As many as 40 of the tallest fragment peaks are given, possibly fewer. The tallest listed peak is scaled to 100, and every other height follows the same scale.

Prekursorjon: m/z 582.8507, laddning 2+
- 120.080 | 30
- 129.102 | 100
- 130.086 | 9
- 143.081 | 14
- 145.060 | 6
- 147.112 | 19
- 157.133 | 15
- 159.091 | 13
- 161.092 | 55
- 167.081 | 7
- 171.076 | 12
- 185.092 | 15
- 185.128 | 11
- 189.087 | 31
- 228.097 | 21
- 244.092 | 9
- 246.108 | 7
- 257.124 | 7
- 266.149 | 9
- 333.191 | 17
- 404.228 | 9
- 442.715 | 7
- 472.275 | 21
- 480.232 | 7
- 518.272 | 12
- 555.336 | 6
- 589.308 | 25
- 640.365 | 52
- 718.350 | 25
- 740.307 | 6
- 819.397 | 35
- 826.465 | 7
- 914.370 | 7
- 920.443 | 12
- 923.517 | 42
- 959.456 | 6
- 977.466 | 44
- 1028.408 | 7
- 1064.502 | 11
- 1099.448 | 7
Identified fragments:
y1 +K	147.11
y4 +PVE	472.28
y6 +PA	640.37
y8 +SV	826.47
y9 +P	923.52
y1-H2O	129.10
y1-NH3	130.09
What it could be:
1. IKPSVPAPVEK, 99%
Modified residues: none | Elemental formula: C54H93N13O15 | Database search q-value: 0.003 | Source protein: 60S ribosomal protein L7a (AXG93_4102s1060, A0A176VW41) | Location: 8-18 | Protein's organism: Marchantia polymorpha | Measured neutral mass: 1163.687 Da

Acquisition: Sample species: Marchantia polymorpha. The digestion used trypsin. These are HCD spectra acquired on Orbitrap Exploris 480.